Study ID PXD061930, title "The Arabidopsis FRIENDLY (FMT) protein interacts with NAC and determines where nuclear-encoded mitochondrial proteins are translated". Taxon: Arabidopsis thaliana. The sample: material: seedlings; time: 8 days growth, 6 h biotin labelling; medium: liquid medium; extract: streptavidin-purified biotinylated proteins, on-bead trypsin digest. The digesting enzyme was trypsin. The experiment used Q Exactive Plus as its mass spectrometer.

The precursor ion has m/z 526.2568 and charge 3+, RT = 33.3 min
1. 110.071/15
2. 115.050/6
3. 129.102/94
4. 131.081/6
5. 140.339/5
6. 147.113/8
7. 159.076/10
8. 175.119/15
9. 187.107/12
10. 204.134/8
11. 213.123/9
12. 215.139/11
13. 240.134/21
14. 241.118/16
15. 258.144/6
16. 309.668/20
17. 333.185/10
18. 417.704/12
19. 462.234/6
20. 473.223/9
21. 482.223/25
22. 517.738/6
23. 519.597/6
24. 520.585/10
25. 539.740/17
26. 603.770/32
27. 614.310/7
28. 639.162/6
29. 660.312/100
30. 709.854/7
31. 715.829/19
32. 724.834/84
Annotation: y1 +R = 175.119, y3 +TG = 333.185, y4 +E = 462.234, y5^2+ +R = 309.668, y7^2+ +TD = 417.704, y8^2+ +E = 482.223, y9^2+ +D = 539.740, y10^2+ +Q = 603.770, y11^2+ +I = 660.312, y12^2+ +E = 724.834, b2 +KE = 258.144, b5 +IQD = 614.310, y8-H2O^2+ = 473.223, y12-H2O^2+ = 715.829, b2-H2O = 240.134, b2-NH3 = 241.118, prec-NH3^3+ = 520.585, int(TG-CO) = 131.081, int(TG) = 159.076
Ranked matches:
- KEIQDETDRETGR	0.99
Modifications: none | Chemical formula: C62H105N21O27 | Share of listed intensity explained: 69% | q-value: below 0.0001 | Residues the ladder does not order: T7-D8, T11-G12